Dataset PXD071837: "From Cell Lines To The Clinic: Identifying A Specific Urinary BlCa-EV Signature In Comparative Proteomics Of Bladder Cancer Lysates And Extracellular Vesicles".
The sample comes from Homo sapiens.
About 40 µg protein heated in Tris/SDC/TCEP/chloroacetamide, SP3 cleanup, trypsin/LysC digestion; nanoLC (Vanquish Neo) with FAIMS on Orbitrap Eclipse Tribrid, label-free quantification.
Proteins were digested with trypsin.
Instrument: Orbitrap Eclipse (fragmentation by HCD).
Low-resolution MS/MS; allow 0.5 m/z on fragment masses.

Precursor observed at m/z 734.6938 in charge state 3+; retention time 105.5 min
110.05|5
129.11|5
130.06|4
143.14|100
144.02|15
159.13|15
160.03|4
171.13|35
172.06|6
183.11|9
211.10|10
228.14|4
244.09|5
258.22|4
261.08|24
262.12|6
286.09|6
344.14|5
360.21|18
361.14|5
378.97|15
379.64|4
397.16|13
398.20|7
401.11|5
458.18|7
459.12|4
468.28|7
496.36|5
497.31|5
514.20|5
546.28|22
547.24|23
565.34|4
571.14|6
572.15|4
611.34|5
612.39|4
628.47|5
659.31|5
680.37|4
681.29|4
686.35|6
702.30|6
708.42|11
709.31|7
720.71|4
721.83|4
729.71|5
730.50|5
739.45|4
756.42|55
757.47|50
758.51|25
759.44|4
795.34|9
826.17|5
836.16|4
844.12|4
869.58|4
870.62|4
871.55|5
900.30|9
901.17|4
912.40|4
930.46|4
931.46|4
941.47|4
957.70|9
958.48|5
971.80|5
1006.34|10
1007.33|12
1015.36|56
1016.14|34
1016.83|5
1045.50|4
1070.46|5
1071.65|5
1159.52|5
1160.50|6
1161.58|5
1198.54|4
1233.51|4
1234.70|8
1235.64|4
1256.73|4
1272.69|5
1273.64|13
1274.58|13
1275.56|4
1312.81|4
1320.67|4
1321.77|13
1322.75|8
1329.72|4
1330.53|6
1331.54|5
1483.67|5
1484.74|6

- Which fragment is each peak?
  686.35,y6
378.97,y7 2+
565.34,y11 2+
143.14,b3 2+
1273.64,b12
912.40,y9-NH3
397.16,b4-NH3
1007.33,y19-H2O 2+ or y19-NH3 2+
110.05,immonium H
1274.58,b12 M+1

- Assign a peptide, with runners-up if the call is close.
  GNLEMTLASRLSTAANIGHMD [firm, 98%]

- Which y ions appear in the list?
  y6, y7 and y11.

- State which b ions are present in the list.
  b3 and b12.

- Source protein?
  Solute carrier family 41 member 1 (SLC41A1, Q8IVJ1), residues 147 to 167.